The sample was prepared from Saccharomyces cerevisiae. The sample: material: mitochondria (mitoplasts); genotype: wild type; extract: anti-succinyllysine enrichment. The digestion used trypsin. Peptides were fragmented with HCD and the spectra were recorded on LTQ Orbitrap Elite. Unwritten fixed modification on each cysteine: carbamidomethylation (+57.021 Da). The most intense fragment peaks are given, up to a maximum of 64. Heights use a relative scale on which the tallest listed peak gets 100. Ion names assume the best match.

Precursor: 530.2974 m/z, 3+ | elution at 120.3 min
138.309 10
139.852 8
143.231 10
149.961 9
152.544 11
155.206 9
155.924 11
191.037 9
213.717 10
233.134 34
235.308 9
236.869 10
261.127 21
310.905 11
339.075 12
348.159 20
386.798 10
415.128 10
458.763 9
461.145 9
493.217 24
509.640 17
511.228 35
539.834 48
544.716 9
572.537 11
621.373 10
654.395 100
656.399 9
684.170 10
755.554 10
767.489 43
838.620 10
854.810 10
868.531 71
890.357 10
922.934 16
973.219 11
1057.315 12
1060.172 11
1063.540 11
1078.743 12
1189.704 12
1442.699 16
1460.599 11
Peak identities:
- 654.395: y6
- 767.489: y7
- 868.531: y8
- 539.834: y10++
- 621.373: y11++
- 261.127: b2
- 348.159: b3
- 511.228: b4
- 493.217: b4-H2O
- 233.134: a2
Ranking:
- M(+15.99)LSYPITIGSLLHK - fairly confident, 90%
Calculated mass: 1587.8695 Da
Intensity explained: 52%
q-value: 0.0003
Protein: Protein MSS51, mitochondrial (MSS51, P32335)
Species: Saccharomyces cerevisiae
Residues the ladder does not order: M1-L2, P5-I6, G9-K14